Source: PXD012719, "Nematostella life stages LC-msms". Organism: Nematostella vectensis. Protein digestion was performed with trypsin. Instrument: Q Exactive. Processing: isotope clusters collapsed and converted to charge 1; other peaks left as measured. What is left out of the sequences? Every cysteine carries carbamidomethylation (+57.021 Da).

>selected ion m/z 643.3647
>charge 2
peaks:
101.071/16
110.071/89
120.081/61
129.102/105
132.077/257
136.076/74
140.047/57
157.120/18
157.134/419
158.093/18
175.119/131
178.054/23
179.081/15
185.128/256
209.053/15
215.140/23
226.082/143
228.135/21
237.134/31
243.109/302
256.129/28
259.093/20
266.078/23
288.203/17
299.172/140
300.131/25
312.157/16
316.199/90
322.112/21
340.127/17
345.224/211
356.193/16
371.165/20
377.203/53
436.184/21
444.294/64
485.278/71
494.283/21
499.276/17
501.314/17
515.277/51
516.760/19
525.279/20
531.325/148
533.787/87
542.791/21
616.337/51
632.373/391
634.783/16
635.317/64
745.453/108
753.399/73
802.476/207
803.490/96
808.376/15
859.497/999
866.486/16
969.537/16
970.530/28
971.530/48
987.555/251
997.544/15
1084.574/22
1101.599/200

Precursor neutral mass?
1284.715 Da, where the mass equals 2 times (m/z − 1.00728).

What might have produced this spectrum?
1) AINQGGLTSVGIR (near certain)

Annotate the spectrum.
{"y9": 859.497, "a2": 157.134, "y6": 632.373, "internal NQ": 243.109, "b2": 185.128, "y10": 987.555, "y3": 345.224, "y8": 802.476, "y11": 1101.599, "y5": 531.325, "b3": 299.172, "y1": 175.119, "y7": 745.453, "y10-H2O++": 485.278, "y4": 444.294, "y10-NH3": 970.530, "internal NQG": 300.131, "internal LT": 215.140, "y11-NH3": 1084.574, "internal IN": 228.135, "y10++": 494.283, "y11-NH3++": 542.791, "y1-NH3": 158.093, "y2": 288.203, "internal INQ": 356.193, "y10-H2O": 969.537, "imm(Q)": 101.071}

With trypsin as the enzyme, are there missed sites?
There are none.

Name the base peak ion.
Ion: y9. m/z: 859.497. Corresponds to the last 9 residues (GGLTSVGIR), charge 1+.